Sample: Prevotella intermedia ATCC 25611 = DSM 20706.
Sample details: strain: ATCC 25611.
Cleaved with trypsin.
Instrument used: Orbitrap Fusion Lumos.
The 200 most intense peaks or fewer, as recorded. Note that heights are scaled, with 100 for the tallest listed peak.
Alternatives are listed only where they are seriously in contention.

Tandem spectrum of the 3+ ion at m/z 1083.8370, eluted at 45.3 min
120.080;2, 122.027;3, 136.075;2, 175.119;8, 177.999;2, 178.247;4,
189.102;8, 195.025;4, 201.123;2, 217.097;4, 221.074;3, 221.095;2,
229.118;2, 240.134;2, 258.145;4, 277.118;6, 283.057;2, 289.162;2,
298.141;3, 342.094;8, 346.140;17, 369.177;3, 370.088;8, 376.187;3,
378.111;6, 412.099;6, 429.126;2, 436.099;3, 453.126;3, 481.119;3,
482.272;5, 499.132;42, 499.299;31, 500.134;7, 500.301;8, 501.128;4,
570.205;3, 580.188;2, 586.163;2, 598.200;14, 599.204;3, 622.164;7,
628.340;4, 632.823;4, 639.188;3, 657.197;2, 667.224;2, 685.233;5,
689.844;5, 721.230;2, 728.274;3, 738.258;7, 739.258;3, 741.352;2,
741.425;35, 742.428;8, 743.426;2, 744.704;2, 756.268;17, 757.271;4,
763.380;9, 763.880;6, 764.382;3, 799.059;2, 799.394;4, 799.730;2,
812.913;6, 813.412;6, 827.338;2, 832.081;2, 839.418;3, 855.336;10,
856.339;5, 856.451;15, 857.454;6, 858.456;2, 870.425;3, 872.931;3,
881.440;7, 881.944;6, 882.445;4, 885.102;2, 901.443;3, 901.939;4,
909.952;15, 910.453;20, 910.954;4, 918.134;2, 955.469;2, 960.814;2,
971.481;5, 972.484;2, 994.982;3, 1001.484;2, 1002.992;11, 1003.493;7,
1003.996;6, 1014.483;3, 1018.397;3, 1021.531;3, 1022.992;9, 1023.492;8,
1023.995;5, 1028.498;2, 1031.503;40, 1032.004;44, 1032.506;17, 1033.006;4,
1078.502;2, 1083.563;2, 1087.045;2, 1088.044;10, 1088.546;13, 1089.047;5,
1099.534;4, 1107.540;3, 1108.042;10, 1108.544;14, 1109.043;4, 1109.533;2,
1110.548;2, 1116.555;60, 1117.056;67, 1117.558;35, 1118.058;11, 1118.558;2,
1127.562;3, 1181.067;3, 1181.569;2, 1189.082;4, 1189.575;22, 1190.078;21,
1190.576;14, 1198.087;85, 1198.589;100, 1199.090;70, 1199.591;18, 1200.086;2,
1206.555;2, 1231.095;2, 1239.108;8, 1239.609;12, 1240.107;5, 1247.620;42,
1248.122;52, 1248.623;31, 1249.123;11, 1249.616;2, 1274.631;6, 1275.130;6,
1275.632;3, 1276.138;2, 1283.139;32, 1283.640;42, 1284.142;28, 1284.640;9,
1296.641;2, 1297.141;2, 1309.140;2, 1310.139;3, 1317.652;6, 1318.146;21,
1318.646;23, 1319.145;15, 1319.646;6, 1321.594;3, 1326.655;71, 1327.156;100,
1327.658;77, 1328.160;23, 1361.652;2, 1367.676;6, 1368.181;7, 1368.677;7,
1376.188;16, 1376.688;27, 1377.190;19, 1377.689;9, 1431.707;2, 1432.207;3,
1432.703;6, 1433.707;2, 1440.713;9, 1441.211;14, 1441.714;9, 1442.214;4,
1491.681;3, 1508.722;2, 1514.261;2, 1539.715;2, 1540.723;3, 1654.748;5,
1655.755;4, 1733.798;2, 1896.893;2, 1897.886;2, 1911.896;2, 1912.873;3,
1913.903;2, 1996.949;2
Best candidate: C[Cysteinyl]FEVSAVYGLGWGHVFNHRDDLEPINR (85%)
PTMs: cysteinylation on C1
Elemental formula: C144H209N41O42S2
Mass error: -0.9 ppm
Explained intensity: 90%
Cleavages seen: 23 of 26
Observed mass: 3248.489 Da
Order taken from the database: C1-F2, H18-R19, P24-I25
Fragment matches: y20²⁺ iso1 = 1198.589, y23²⁺ iso1 = 1327.156, y20²⁺ = 1198.087, y23²⁺ iso2 = 1327.658, y23²⁺ = 1326.655, y20²⁺ iso2 = 1199.090, y19²⁺ iso1 = 1117.056, y19²⁺ = 1116.555, y21²⁺ iso1 = 1248.122, y17²⁺ iso1 = 1032.004, y21²⁺ = 1247.620, y22²⁺ iso1 = 1283.640, b3 = 499.132, y17²⁺ = 1031.503, y6 = 741.425, y19²⁺ iso2 = 1117.558, y22²⁺ = 1283.139, y21²⁺ iso2 = 1248.623, y4 = 499.299, y22²⁺ iso2 = 1284.142, y24²⁺ iso1 = 1376.688, y23²⁺ iso3 = 1328.160, y23-NH3²⁺ iso1 = 1318.646, y20-NH3²⁺ = 1189.575, y20-NH3²⁺ iso1 = 1190.078, y23-NH3²⁺ = 1318.146, y15²⁺ iso1 = 910.453, y24²⁺ iso2 = 1377.190, y20²⁺ iso3 = 1199.591, y17²⁺ iso2 = 1032.506, b6 = 756.268, y24²⁺ = 1376.188, y15²⁺ = 909.952, y7 = 856.451, y23-NH3²⁺ iso2 = 1319.145, y25²⁺ iso1 = 1441.211, y20-NH3²⁺ iso2 = 1190.576, y19-NH3²⁺ iso1 = 1108.544, b4 = 598.200, y18²⁺ iso1 = 1088.546, y21-NH3²⁺ iso1 = 1239.609, y21²⁺ iso3 = 1249.123, y16²⁺ = 1002.992, y19²⁺ iso3 = 1118.058, y19-NH3²⁺ = 1108.042, b7 = 855.336, y18²⁺ = 1088.044, y24²⁺ iso3 = 1377.689, y25²⁺ iso2 = 1441.714, y22²⁺ iso3 = 1284.640, y25²⁺ = 1440.713, y12²⁺ = 763.380, y17-NH3²⁺ = 1022.992, y1 = 175.119, b2 = 370.088, y17-NH3²⁺ iso1 = 1023.492, y6 iso1 = 742.428, y21-NH3²⁺ = 1239.108, y4 iso1 = 500.301, a2 = 342.094, b6-H2O = 738.258, y14²⁺ = 881.440, b3 iso1 = 500.134, y24-NH3²⁺ iso2 = 1368.677, y24-NH3²⁺ iso1 = 1368.181, y16²⁺ iso1 = 1003.493, y7 iso1 = 857.454, y24-NH3²⁺ = 1367.676, int(FE) = 277.118, y22-NH3²⁺ = 1274.631, y16²⁺ iso2 = 1003.996, y13²⁺ iso1 = 813.412, y12²⁺ iso1 = 763.880, y25-H2O²⁺ iso2 = 1432.703, y23-NH3²⁺ iso3 = 1319.646, y13²⁺ = 812.913, y14²⁺ iso1 = 881.944, y22-NH3²⁺ iso1 = 1275.130, y23-H2O²⁺ = 1317.652, y18²⁺ iso2 = 1089.047, y21-NH3²⁺ iso2 = 1240.107, y8 = 971.481, y17-NH3²⁺ iso2 = 1023.995, b7 iso1 = 856.339, y11²⁺ = 689.844, b5 = 685.233, y4-NH3 = 482.272, y19-NH3²⁺ iso2 = 1109.043, y20-H2O²⁺ = 1189.082, b6 iso1 = 757.271, y15²⁺ iso2 = 910.954, y17²⁺ iso3 = 1033.006, int(VSA) = 258.145, y25²⁺ iso3 = 1442.214, y14²⁺ iso2 = 882.445, y10²⁺ = 632.823, y15-NH3²⁺ iso1 = 901.939, a1 = 195.025, y5 = 628.340, y15-NH3²⁺ = 901.443, y25-H2O²⁺ iso1 = 1432.207, a4 = 570.205, y12²⁺ iso2 = 764.382, int(FEV) = 376.187, y22-NH3²⁺ iso2 = 1275.632, a6 = 728.274, y19-H2O²⁺ = 1107.540, b8 = 1018.397, b6-H2O iso1 = 739.258, b4 iso1 = 599.204, b3-H2O = 481.119, y14-NH3²⁺ = 872.931, y7-NH3 = 839.418, imm(F) = 120.080, int(EV) = 229.118, y12-NH3 = 1508.722, a7 = 827.338, int(VSA-H2O) = 240.134, y25³⁺ = 960.814, y25-H2O²⁺ = 1431.707, y22-NH3²⁺ iso3 = 1276.138, imm(Y) = 136.075, y8 iso1 = 972.484, y2 = 289.162, int(EV-CO) = 201.123, y6 iso2 = 743.426, b4-H2O = 580.188, y11-NH3 = 1361.652, y7 iso2 = 858.456, b5-H2O = 667.224